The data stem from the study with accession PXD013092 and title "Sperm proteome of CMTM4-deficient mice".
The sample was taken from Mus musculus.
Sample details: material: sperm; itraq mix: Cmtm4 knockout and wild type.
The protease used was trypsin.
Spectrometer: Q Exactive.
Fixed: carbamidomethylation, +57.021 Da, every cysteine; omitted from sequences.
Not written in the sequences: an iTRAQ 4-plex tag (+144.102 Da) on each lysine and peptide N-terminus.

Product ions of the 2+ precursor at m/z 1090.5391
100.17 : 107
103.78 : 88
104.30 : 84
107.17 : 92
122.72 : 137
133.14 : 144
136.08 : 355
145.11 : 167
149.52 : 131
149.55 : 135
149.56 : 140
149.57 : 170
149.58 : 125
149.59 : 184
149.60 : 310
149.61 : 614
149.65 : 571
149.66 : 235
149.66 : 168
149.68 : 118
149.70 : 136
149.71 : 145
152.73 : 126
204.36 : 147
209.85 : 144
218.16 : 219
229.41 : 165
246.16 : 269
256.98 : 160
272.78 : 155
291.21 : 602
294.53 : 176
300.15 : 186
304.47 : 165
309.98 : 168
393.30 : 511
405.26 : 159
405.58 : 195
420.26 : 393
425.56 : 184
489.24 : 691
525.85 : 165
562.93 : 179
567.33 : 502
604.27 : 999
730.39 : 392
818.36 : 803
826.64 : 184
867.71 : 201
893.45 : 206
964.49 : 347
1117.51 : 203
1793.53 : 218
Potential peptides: {"TQDDVDIADVAYYFEK": "99%"}
Chemical formula: C93[13C]6H146N20[15N]2O33
Precursor mass error: +3.3 ppm
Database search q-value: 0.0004
Residues whose order the peaks leave open: Q2-D3, V5-D6, I7-D9
Fragment ions:
100.17 : 107 (?)
103.78 : 88 (?)
104.30 : 84 (?)
107.17 : 92 (?)
122.72 : 137 (?)
133.14 : 144 (?)
136.08 : 355 (imm(Y))
145.11 : 167 (whole tag)
149.52 : 131 (?)
149.55 : 135 (?)
149.56 : 140 (?)
149.57 : 170 (?)
149.58 : 125 (?)
149.59 : 184 (?)
149.60 : 310 (?)
149.61 : 614 (?)
149.65 : 571 (?)
149.66 : 235 (?)
149.66 : 168 (?)
149.68 : 118 (?)
149.70 : 136 (?)
149.71 : 145 (?)
152.73 : 126 (?)
204.36 : 147 (?)
209.85 : 144 (?)
218.16 : 219 (a1)
229.41 : 165 (?)
246.16 : 269 (b1)
256.98 : 160 (?)
272.78 : 155 (?)
291.21 : 602 (y1)
294.53 : 176 (?)
300.15 : 186 (DIA internal)
304.47 : 165 (?)
309.98 : 168 (?)
393.30 : 511 (?)
405.26 : 159 (?)
405.58 : 195 (?)
420.26 : 393 (y2)
425.56 : 184 (?)
489.24 : 691 (b3)
525.85 : 165 (?)
562.93 : 179 (?)
567.33 : 502 (y3)
604.27 : 999 (b4)
730.39 : 392 (y4)
818.36 : 803 (b6)
826.64 : 184 (?)
867.71 : 201 (?)
893.45 : 206 (y5)
964.49 : 347 (y6)
1117.51 : 203 (b9)
1793.53 : 218 (?)